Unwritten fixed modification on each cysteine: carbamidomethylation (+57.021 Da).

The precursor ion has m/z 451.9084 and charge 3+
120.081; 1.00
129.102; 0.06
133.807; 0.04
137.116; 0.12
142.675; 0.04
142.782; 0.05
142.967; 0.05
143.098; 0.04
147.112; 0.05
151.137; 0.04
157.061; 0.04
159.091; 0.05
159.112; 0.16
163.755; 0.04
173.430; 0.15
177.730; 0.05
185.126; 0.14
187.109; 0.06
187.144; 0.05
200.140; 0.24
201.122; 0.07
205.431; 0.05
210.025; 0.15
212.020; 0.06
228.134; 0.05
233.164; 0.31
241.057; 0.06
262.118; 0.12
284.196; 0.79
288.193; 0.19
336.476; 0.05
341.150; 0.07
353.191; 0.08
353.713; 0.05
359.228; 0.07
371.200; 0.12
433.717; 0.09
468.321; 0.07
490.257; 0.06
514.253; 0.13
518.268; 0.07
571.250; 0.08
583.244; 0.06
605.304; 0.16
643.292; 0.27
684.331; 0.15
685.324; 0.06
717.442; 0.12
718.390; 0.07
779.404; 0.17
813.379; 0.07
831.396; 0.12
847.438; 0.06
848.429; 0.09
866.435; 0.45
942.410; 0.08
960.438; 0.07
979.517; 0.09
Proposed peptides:
  LFNLSK(+8)EDDVR(+10), 99%
Precursor error: -1.6 ppm; Bonds covered: 7 of 10; Observed mass: 1352.703 Da
Labelled peaks:
ion	m/z
imm. F	120.081
y1	185.126
NL-CO internal	200.140
LS internal	201.122
NL internal	228.134
a2	233.164
FN internal	262.118
y2	284.196
SK(+8)E internal	353.191
y7^2+	433.717
y8^2+	490.257
y4	514.253
y5	643.292
y6	779.404
y7-H2O	848.429
y7	866.435
y8	979.517

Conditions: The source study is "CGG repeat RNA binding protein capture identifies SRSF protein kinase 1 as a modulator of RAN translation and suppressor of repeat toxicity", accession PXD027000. Biological source: Homo sapiens. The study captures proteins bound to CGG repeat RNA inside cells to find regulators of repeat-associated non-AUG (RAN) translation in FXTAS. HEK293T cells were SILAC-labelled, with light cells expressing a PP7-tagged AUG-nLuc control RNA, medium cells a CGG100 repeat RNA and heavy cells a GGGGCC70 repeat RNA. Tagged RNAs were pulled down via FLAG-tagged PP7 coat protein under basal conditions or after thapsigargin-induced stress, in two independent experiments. Digestion was done with trypsin. For these measurements the instrument was Orbitrap Fusion and fragmentation was done by HCD.